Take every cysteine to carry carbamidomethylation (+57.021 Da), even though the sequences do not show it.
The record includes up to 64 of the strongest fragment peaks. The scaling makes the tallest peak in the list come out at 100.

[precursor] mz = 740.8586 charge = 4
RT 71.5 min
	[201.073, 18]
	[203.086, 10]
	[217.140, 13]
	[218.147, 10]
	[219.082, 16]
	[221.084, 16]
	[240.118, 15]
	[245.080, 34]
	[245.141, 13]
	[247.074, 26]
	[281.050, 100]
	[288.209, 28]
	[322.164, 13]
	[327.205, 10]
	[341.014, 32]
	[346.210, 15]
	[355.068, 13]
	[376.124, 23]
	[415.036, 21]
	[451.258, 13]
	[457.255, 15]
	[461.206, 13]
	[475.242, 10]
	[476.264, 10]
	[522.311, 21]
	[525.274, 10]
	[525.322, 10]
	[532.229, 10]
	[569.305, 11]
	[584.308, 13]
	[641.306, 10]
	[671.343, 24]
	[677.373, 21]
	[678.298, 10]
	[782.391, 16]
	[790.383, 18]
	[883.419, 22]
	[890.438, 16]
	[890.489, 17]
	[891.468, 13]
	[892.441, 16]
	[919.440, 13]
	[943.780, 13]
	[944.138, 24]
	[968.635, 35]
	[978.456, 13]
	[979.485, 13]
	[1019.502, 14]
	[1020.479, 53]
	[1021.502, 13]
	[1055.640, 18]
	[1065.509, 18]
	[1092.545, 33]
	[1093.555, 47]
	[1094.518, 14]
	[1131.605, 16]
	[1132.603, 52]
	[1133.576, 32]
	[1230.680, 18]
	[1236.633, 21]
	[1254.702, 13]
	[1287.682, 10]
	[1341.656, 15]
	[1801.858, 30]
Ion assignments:
218.147: y2
346.210: y3
475.242: y4
790.383: y7
919.440: y8
1020.479: y9
1133.576: y10
1341.656: y12
671.343: y12++
1801.858: y16
943.780: y25+++
247.074: b2
376.124: b3
1021.502: b18++
892.441: y16-H2O++
219.082: a2
Top hit: MDEYVASLHLPTFDAHLTELSDEQAK - very likely
Monoisotopic mass: 2959.3910 Da | Explained intensity: 26%

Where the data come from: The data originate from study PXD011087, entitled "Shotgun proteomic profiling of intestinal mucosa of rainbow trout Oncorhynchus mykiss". Biological source: Oncorhynchus mykiss. Sample conditions: material: posterior intestinal mucosa; treatment: Yersinia ruckeri biotype 2 (A7959-11) bath exposure; time: 3 days post exposure; extract: FASP tryptic digest. For digestion, trypsin was used. Measurements were performed with TripleTOF 5600 as the instrument.